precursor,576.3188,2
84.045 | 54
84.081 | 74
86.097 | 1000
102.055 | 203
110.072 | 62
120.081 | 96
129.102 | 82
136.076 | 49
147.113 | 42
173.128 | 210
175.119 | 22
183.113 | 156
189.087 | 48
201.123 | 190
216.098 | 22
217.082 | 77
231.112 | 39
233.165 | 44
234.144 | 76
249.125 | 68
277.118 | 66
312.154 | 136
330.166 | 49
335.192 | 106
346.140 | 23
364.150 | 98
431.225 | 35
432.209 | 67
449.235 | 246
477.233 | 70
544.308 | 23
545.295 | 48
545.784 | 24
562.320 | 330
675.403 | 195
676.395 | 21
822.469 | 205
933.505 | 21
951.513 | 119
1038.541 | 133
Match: LSEFIINTSK (prob. 0.99)
Molecular formula: C52H86N12O17 | Theoretical neutral mass: 1150.6234 Da | Mass error: -0.3 ppm | Intensity explained: 94% | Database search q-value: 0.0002 | Order not shown by the fragments: none
Labelled peaks: 84.045 [imm(E-H2O)]; 84.081 [imm(K-NH3)]; 86.097 [imm(L/I)]; 102.055 [imm(E)]; 120.081 [imm(F)]; 129.102 [y1-H2O]; 147.113 [y1]; 173.128 [a2]; 183.113 [b2-H2O]; 189.087 [int. TS]; 201.123 [b2]; 216.098 [int. NT]; 217.082 [int. SE]; 234.144 [y2]; 249.125 [int. EF-CO]; 277.118 [int. EF]; 312.154 [b3-H2O]; 330.166 [b3]; 335.192 [y3]; 346.140 [int. SEF-H2O]; 364.150 [int. SEF]; 431.225 [y4-H2O]; 432.209 [y4-NH3]; 449.235 [y4]; 477.233 [b4]; 544.308 [y5-H2O]; 545.295 [y5-NH3]; 562.320 [y5]; 675.403 [y6]; 822.469 [y7]; 933.505 [y8-H2O]; 951.513 [y8]; 1038.541 [y9]

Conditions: The sample is from Xenopus laevis. For digestion, trypsin was used. Mass spectrometer: Q Exactive Plus.